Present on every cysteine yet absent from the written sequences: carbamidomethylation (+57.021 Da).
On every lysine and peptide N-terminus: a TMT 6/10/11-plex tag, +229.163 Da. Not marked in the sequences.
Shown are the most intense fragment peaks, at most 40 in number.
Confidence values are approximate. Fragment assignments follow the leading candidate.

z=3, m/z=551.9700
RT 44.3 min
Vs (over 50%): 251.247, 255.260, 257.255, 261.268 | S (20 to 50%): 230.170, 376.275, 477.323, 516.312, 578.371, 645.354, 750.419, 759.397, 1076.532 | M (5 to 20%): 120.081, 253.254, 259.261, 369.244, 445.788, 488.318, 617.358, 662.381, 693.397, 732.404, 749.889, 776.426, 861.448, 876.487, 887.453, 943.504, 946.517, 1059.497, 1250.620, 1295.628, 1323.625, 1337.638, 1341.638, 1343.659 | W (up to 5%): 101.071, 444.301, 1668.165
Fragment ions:
y1+	376.275
y2+	477.323
y3+	578.371
y4+	693.397
y5+	750.419
b3+	662.381
b4+	776.426
b7+	1076.532
y5-H2O+	732.404
y6-NH3+	861.448
y9-H2O+	1250.620
b2-NH3+	516.312
b3-NH3+	645.354
b4-NH3+	759.397
b5-NH3+	887.453
b7-NH3+	1059.497
immonium Q	101.071
immonium F	120.081
intact tag	230.170
ID: RFENQGDTTK
Confidence: 99%
Other contenders: -
Modifications: only the fixed ones; Error: -0.4 ppm; Explained intensity: 44%; Observed mass: 1652.888 Da

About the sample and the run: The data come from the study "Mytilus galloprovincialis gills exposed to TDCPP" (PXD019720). The specimen is from Mytilus galloprovincialis. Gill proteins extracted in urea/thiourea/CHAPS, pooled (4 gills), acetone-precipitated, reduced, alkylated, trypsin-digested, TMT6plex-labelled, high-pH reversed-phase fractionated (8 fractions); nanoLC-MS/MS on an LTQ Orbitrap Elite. The sample: run type: fraction series; material: gills; mixed conditions: control, solvent control (acetone) and TDCPP 10 µg/L at 7 and 28 days; extract: high pH reversed-phase peptide fraction; fraction: fraction 4. The digestion used trypsin. Run on LTQ Orbitrap Elite.